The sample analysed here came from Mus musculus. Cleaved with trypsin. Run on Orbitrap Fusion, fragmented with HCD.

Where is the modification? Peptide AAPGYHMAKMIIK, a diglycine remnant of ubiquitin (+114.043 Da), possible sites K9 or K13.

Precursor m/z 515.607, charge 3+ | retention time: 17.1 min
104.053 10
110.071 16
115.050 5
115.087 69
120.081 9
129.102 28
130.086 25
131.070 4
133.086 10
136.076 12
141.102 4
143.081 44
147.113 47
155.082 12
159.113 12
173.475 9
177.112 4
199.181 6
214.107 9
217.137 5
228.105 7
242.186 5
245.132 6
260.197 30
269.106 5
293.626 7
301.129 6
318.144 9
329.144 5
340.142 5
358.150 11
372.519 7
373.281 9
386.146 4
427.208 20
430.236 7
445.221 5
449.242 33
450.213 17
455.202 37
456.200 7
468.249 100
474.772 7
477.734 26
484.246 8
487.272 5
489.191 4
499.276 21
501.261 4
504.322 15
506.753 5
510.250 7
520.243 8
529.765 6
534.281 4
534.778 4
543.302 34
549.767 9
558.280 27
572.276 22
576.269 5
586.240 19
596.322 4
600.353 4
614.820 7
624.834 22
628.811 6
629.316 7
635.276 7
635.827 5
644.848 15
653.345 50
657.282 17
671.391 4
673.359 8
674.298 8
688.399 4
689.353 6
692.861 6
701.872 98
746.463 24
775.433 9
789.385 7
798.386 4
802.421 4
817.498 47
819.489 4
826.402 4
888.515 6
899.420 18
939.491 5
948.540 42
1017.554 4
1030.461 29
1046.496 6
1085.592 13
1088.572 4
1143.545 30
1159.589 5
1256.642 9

Judged by y1 at 147.113, y2 at 260.197 and y4 at 504.322, the fit is to K9 and not to K13. So it is K9: AAPGYHMAK(+114.04)MIIK.

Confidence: 0.99
Labelled peaks: 147.113 (y1), 260.197 (y2), 373.281 (y3), 504.322 (y4), 746.463 (y5), 817.498 (y6), 948.540 (y7), 474.772 (y7++), 1085.592 (y8), 543.302 (y8++), 624.834 (y9++), 653.345 (y10++), 701.872 (y11++), 468.249 (y11+++), 143.081 (b2), 129.102 (y1-H2O), 130.086 (y1-NH3), 242.186 (y2-H2O), 115.087 (a2), 155.082 (int PG), 217.137 (int MI-CO), 245.132 (int MI), 269.106 (int HM), 301.129 (int YH), 318.144 (int PGY), 340.142 (int HMA), 358.150 (int GYH), 445.221 (int MAK(+114.04)), 455.202 (int PGYH), 487.272 (int K(+114.04)MI), 489.191 (int GYHM), 600.353 (int K(+114.04)MII), 657.282 (int PGYHMA), 104.053 (M immonium), 110.071 (H immonium), 136.076 (Y immonium)